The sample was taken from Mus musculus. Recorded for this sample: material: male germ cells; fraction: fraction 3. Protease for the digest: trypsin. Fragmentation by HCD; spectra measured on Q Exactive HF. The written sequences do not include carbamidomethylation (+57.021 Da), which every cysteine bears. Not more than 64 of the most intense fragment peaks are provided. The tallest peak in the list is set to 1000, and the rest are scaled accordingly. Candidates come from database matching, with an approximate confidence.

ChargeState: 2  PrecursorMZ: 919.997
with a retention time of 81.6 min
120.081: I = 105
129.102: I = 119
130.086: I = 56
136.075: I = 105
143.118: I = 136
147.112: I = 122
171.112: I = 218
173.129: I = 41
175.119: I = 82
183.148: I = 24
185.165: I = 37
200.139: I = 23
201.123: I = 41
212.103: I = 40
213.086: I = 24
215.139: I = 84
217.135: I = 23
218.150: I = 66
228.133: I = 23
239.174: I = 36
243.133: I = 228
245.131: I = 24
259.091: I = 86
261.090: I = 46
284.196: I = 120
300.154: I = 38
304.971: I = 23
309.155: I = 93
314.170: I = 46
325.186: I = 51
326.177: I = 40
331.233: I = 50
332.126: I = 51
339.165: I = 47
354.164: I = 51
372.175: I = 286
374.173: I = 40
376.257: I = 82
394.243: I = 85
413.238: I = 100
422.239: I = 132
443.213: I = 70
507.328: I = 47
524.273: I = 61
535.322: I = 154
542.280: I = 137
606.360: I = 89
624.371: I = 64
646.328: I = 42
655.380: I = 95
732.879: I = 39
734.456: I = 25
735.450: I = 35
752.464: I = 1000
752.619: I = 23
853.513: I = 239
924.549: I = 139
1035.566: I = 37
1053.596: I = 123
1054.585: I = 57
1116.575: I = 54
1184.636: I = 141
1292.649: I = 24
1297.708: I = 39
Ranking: {"AVLEELMEATPPNLLAK": 0.99}
Calculated monoisotopic mass: 1837.9859 Da
Share of listed intensity explained: 76%
Bond coverage: 12 of 16
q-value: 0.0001
Organism: Mus musculus
Precursor neutral mass: 1837.979 Da
Fragment annotation: 129.10 y1-18, 130.09 y1-17, 143.12 a2, 147.11 y1, 171.11 b2, 200.14 y2-18, 201.12 y2-17, 212.10 internal-PN, 215.14 internal-LE-28, 217.14 internal-LM-28, 218.15 y2, 228.13 internal-NL, 243.13 internal-LE, 245.13 internal-LM, 259.09 internal-EE, 261.09 internal-ME, 284.20 b3, 309.16 internal-PPN, 325.19 internal-PNL, 331.23 y3, 332.13 internal-MEA, 354.16 internal-LEE-18, 372.18 internal-LEE, 374.17 internal-ELM, 413.24 b4, 422.24 internal-PPNL, 524.27 b5-18, 535.32 internal-PPNLL, 542.28 b5, 606.36 internal-PPNLLA, 752.46 y7, 853.51 y8, 924.55 y9, 1053.60 y10, 1184.64 y11, 1297.71 y12